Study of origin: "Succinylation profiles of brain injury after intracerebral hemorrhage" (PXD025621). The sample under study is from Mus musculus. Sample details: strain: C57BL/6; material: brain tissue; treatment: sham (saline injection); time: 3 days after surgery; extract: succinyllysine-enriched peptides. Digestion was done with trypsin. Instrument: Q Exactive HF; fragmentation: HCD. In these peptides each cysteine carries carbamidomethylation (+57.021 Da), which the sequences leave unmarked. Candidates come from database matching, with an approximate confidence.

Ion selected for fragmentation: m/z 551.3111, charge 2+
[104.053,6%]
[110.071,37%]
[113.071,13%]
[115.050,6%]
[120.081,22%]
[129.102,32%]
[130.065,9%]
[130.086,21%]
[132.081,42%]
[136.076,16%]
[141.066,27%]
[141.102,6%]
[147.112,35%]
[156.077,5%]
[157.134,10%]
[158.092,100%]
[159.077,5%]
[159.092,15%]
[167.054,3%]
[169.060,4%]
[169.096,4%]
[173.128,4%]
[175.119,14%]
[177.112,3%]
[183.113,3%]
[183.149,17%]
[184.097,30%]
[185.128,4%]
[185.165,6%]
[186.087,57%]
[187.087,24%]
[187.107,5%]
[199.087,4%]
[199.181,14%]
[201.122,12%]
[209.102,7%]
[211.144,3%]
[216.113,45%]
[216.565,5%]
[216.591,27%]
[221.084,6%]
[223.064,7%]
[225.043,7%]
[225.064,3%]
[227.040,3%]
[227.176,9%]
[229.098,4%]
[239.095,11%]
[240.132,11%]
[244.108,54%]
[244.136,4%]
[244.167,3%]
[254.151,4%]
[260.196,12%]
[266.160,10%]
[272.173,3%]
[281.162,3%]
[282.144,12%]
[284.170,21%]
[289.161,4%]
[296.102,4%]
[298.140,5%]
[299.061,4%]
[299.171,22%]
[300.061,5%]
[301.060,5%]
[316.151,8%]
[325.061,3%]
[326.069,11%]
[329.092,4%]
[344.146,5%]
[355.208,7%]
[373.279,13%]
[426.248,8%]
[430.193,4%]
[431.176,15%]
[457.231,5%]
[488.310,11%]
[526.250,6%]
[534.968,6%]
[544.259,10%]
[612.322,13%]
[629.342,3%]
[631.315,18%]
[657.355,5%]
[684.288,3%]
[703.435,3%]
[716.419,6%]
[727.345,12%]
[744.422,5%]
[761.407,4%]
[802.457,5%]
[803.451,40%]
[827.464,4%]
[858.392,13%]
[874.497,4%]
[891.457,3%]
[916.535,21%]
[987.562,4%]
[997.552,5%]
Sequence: NAISVELK(+100.02)K
Posterior probability: 0.90
Runners-up: none
Modifications: succinylation on K8
Chemical formula: C48H84N12O17
Precursor error: -0.1 ppm
Explained intensity: 31%
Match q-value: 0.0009
Specificity: one end was not made by the enzyme
Residues whose order the peaks leave open: V5-E6, L7-K8
Peak labels:
  158.092 a2
  186.087 b2
  803.451 y6
  147.112 y1
  129.102 y1-18
  299.171 b3
  130.086 y1-17
  916.535 y7
  282.144 b3-17
  488.310 y3
  316.151 internal SVE
  716.419 y5
  298.140 internal SVE-18
  987.562 y8
  169.060 b2-17
  281.162 b3-18